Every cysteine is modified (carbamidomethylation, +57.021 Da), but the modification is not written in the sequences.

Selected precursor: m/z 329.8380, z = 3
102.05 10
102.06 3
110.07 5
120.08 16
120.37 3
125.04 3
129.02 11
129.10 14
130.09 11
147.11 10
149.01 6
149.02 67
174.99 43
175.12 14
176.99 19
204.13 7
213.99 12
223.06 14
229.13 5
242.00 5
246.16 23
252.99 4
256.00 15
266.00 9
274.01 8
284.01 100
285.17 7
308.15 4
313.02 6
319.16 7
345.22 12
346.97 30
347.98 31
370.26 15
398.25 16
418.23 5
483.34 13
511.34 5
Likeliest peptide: KHDDFVAR (strong, 90%)
Theoretical neutral mass: 986.4934 Da | Error: -1.2 ppm | Explained intensity: 13% | Bonds covered: 3 of 7 | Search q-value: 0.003 | Species: Vibrio cholerae | Residues whose order the peaks leave open: K1-F5
Peak annotations: 110.07 Imm-H, 120.08 Imm-F, 175.12 y1, 229.13 y2-NH3, 246.16 y2, 345.22 y3

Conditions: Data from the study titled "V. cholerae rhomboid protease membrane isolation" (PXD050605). Organism of origin: Vibrio cholerae O1 biovar El Tor str. N16961. The sample: strain: N16961; material: membrane fraction; fraction: gel band 10. Cleavage enzyme: trypsin. The instrument used was Orbitrap Fusion Lumos.